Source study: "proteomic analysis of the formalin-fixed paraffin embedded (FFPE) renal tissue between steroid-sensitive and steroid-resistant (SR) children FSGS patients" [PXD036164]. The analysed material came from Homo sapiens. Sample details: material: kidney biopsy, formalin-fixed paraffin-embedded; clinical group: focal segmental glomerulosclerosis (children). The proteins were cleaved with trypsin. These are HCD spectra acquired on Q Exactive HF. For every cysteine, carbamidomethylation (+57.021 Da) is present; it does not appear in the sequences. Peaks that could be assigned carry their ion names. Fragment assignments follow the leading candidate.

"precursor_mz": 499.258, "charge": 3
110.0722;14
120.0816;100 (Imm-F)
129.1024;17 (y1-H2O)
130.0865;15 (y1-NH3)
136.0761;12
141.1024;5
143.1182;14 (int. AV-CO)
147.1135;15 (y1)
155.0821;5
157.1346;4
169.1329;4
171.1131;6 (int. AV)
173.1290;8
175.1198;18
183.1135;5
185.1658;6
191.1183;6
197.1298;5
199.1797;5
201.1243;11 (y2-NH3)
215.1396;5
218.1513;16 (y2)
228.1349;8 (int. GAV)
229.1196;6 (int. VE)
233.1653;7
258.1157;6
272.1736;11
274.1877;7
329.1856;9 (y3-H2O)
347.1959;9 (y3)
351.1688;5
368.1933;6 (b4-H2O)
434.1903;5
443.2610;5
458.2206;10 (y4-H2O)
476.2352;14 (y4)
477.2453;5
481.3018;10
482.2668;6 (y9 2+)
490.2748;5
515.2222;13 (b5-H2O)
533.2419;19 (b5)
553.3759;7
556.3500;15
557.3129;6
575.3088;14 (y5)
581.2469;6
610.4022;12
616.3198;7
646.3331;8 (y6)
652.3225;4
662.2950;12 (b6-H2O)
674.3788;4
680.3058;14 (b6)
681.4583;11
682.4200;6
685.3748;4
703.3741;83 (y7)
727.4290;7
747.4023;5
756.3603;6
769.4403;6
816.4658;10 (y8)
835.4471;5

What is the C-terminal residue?
It is lysine (K).

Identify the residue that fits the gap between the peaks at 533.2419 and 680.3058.
The residue mass of phenylalanine (F) is 147.0684, which matches the gap of 147.0639.

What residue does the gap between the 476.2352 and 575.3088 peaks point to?
Between the peaks lies a gap of 99.0736, matching valine (V), for which the residue mass is 99.0684.

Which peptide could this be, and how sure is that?
QAVSM[Oxidation]FLGAVEEAK, 99%

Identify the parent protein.
Alpha-aminoadipic semialdehyde dehydrogenase (ALDH7A1, P49419), residues 376 to 389.

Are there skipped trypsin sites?
None were missed.